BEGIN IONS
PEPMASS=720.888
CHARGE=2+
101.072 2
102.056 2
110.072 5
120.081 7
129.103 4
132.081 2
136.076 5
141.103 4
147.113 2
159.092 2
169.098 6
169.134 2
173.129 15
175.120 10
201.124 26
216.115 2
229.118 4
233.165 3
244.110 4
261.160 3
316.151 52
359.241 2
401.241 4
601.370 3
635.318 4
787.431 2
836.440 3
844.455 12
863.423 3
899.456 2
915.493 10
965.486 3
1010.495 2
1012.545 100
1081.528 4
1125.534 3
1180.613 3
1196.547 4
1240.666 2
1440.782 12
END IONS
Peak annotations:
immonium E: 102.056
internal-PA-CO: 141.103
internal-PA: 169.098
a2: 173.129
y1: 175.120
b2: 201.124
internal-LD: 229.118
b3: 316.151
y3: 359.241
y5: 601.370
y7: 787.431
y8: 844.455
y9: 915.493
y10: 1012.545
y12: 1240.666
prec: 1440.782
Possible peptides:
* SLDIPAGGELELAR (confidence 99%)
Calculated mass: 1439.7620 Da | Bonds covered: 9 of 13 | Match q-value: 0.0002 | From protein: Copper chaperone PCu(A)C (SRIMR7_19130, A0ABY3Z2B7) | Taxon: Streptomyces rimosus

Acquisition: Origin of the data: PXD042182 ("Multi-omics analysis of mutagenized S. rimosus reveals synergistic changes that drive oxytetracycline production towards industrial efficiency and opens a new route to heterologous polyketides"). Sample from Streptomyces rimosus subsp. rimosus. The sample: material: cells. Proteins were cut into peptides with trypsin. Instrument: Q Exactive HF. Fragment peaks have been charge-reduced to 1+ wherever their charge could be determined.